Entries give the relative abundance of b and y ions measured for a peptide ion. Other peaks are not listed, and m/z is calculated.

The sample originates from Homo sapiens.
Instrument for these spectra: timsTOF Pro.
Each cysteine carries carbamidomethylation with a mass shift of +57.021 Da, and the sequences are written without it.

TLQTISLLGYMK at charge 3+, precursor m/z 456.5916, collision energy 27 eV
m/z=343.198, rel_int=84, ann=b3
m/z=444.245, rel_int=100, ann=b4
m/z=498.238, rel_int=80, ann=y4
m/z=611.322, rel_int=35, ann=y5
m/z=811.438, rel_int=41, ann=y7

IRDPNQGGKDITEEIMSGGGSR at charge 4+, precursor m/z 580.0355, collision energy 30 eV
m/z=376.194, rel_int=21, ann=y4
m/z=385.219, rel_int=17, ann=b3
m/z=419.712, rel_int=24, ann=b8(2+)
m/z=433.215, rel_int=30, ann=y5
m/z=482.272, rel_int=12, ann=b4
m/z=520.247, rel_int=100, ann=y6
m/z=541.273, rel_int=24, ann=b10(2+)
m/z=596.315, rel_int=26, ann=b5
m/z=597.815, rel_int=19, ann=b11(2+)
m/z=648.339, rel_int=28, ann=b12(2+)
m/z=651.288, rel_int=49, ann=y7
m/z=712.860, rel_int=59, ann=b13(2+)
m/z=724.374, rel_int=10, ann=b6
m/z=740.359, rel_int=9, ann=y14(2+)
m/z=764.372, rel_int=9, ann=y8
m/z=777.381, rel_int=59, ann=b14(2+)
m/z=781.395, rel_int=21, ann=b7
m/z=833.923, rel_int=18, ann=b15(2+)
m/z=838.417, rel_int=16, ann=b8
m/z=893.415, rel_int=13, ann=y9
m/z=966.512, rel_int=14, ann=b9
m/z=1081.538, rel_int=11, ann=b10
m/z=1123.505, rel_int=6, ann=y11
m/z=1424.713, rel_int=9, ann=b13

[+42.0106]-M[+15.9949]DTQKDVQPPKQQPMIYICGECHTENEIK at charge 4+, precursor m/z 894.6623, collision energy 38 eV
m/z=260.197, rel_int=38, ann=y2
m/z=305.080, rel_int=33, ann=b2
m/z=534.186, rel_int=16, ann=b4
m/z=580.256, rel_int=49, ann=y9(2+)
m/z=632.325, rel_int=62, ann=y5
m/z=688.782, rel_int=18, ann=y11(2+)
m/z=733.373, rel_int=22, ann=y6
m/z=745.324, rel_int=54, ann=y12(2+)
m/z=777.308, rel_int=17, ann=b6
m/z=791.880, rel_int=100, ann=b13(2+)
m/z=826.856, rel_int=67, ann=y13(2+)
m/z=876.377, rel_int=35, ann=b7
m/z=905.927, rel_int=75, ann=b15(2+)
m/z=962.469, rel_int=57, ann=b16(2+)
m/z=997.444, rel_int=66, ann=y16(2+)
m/z=1004.435, rel_int=62, ann=b8
m/z=1030.462, rel_int=7, ann=y8
m/z=1100.542, rel_int=49, ann=b18(2+)
m/z=1238.077, rel_int=52, ann=y20(2+)
m/z=1273.590, rel_int=7, ann=b21(2+)
m/z=1286.603, rel_int=39, ann=y21(2+)

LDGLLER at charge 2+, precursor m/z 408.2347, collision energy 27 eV
m/z=286.140, rel_int=32, ann=b3
m/z=304.162, rel_int=41, ann=y2
m/z=399.224, rel_int=22, ann=b4
m/z=417.246, rel_int=94, ann=y3
m/z=512.308, rel_int=26, ann=b5
m/z=530.330, rel_int=5, ann=y4
m/z=587.351, rel_int=100, ann=y5
m/z=702.378, rel_int=63, ann=y6